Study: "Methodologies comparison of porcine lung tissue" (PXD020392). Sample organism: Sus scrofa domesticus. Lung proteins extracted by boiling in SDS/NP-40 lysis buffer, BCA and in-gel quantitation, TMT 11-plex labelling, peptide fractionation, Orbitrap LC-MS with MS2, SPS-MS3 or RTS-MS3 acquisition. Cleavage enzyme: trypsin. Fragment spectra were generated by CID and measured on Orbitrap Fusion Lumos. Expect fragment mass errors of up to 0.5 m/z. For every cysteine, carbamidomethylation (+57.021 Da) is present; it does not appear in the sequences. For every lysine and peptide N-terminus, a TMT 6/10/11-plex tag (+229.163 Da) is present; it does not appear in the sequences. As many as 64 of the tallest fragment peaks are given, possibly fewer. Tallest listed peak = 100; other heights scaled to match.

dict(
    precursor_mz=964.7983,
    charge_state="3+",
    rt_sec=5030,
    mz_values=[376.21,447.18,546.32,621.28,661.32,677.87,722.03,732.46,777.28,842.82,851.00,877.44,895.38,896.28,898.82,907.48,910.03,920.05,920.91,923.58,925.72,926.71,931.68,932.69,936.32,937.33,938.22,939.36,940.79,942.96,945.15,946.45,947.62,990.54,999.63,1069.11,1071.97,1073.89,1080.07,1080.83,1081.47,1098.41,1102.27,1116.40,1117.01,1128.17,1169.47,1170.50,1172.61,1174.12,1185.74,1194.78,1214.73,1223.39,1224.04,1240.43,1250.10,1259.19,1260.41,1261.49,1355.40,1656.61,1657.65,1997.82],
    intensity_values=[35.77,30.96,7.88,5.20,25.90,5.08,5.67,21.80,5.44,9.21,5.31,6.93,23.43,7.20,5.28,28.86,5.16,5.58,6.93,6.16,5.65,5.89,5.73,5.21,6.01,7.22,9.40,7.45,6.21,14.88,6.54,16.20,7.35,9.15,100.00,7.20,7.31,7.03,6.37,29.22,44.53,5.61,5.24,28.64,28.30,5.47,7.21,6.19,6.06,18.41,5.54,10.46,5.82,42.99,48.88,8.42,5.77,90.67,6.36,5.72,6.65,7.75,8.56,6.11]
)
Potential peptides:
* DEFTN(deam)TCAADSEIELAYADVAK (90%)
PTMs: deamidation on N5 | Molecular formula: C119[13C]8H196N26[15N]2O46S | Intensity explained: 65% | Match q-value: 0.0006 | Precursor neutral mass: 2891.373 Da
Annotated peaks: 999.63: b(16)²⁺; 1259.19: b(21)²⁺; 1224.04: b(20)²⁺; 1081.47: b(17)²⁺; 376.21: y(1); 447.18: y(2); 907.48: b(14)²⁺; 1116.40: b(18)²⁺; 661.32: y(4); 895.38: y(6); 732.46: y(5); 1174.12: b(19)²⁺; 938.22: b(6); 842.82: b(13)²⁺; 990.54: b(16)-H2O²⁺; 1240.43: b(9); 546.32: y(3); 1071.97: b(17)-H2O²⁺; 1169.47: b(8); 896.28: y(6)+i; 877.44: y(6)-H2O; 1355.40: b(10); 1170.50: b(8)+i; 1997.82: b(16); 1250.10: b(21)-H2O²⁺; 1098.41: b(7); 777.28: b(12)-H2O²⁺; 621.28: b(3)